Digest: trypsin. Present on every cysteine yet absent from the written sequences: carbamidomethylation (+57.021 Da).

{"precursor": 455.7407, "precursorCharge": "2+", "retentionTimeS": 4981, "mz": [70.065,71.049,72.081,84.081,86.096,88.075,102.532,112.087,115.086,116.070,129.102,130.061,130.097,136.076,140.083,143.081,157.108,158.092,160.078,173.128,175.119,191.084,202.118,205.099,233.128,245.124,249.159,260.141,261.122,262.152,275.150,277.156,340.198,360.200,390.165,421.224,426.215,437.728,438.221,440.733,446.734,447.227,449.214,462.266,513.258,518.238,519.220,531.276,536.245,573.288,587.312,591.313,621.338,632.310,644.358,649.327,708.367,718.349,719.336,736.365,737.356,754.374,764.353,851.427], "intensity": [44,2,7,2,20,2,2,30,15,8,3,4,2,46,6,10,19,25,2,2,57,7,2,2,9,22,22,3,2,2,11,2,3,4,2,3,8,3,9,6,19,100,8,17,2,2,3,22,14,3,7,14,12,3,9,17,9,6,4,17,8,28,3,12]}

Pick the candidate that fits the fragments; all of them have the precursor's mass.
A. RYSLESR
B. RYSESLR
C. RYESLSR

RYESLSR, listed as C. Match counts for b and y ions: 6 for A, 5 for B and 9 for C.

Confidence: 0.99
Matched peaks: {"y1": 175.12, "y2": 262.15, "y4": 462.27, "y5": 591.31, "y6": 754.37, "b3": 449.21, "b4": 536.25, "b5": 649.33, "b6": 736.37, "y1-H2O": 157.11, "y1-NH3": 158.09, "y2-NH3": 245.12, "y6-NH3": 737.36, "b4-H2O": 518.24, "b4-NH3": 519.22, "b5-NH3": 632.31, "b6-H2O": 718.35, "b6-NH3": 719.34, "a3": 421.22, "a5": 621.34, "a6": 708.37, "prec-H2O++": 446.73, "prec-NH3++": 447.23, "immonium L/I": 86.10, "immonium R-NH3": 112.09, "immonium Y": 136.08}